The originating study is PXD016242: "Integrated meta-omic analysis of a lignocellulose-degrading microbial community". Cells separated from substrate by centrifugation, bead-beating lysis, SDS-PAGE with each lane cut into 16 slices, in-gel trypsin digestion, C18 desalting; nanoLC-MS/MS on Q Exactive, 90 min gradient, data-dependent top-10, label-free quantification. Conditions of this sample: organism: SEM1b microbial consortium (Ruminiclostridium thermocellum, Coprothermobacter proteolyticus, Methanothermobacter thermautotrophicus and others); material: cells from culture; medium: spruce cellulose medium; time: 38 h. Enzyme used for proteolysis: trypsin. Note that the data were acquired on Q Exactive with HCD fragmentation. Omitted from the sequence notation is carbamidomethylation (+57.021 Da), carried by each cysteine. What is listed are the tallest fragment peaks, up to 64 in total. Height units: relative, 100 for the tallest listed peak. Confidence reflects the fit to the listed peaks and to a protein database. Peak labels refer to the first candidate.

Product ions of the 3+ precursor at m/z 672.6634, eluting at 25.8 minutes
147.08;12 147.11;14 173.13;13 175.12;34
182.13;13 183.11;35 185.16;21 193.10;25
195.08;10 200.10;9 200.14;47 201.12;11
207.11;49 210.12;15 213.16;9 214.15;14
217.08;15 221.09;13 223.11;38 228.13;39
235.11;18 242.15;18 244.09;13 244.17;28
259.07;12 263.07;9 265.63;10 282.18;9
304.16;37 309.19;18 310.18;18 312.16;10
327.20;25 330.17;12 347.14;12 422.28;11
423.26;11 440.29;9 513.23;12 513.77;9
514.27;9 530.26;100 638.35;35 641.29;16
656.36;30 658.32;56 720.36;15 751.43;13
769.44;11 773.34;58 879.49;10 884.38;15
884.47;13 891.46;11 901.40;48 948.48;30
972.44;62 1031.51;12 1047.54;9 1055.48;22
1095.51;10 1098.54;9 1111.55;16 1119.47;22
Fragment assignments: y1+ +R (175.12) | y2+ +E (304.16) | y4+ +PE (530.26) | y4++ (265.63) | y5+ +Q (658.32) | y6+ +D (773.34) | y7+ +Q (901.40) | y8+ +A (972.44) | y9+ +M(+15.99) (1119.47) | b2+ +QV (228.13) | b3+ +V (327.20) | b4+ +I (440.29) | b6+ +SE (656.36) | b7+ +I (769.44) | y4-NH3+ (513.23) | y5-NH3+ (641.29) | y7-NH3+ (884.38) | y9-CH4SO+ (1055.48) | b2-H2O+ (210.12) | b3-H2O+ (309.19) | b3-NH3+ (310.18) | b4-H2O+ (422.28) | b4-NH3+ (423.26) | b6-H2O+ (638.35) | b7-H2O+ (751.43) | b8-H2O+ (879.49) | a2+ (200.14) | internal IS-CO (173.13) | internal IS-H2O (183.11) | internal VI-CO (185.16) | internal AQ (200.10) | internal IS (201.12) | internal VI (213.16) | internal IQ-CO (214.15) | internal SE (217.08) | internal IQ (242.15) | internal QD (244.09) | internal ISE-H2O (312.16) | internal ISE (330.17) | internal QM(+15.99)A (347.14)
Peptide: QVVISEIQM(+15.99)AQDQPEER
Estimated confidence: 99%
Calculated monoisotopic mass: 2014.9630 Da
Error: +2.7 ppm
Explained intensity: 71%
Protein: Zinc protease, putative (COPRO5265_0537, B5Y7Z9)
Position in protein: 120-136
Species: Coprothermobacter proteolyticus
Neutral mass: 2014.968 Da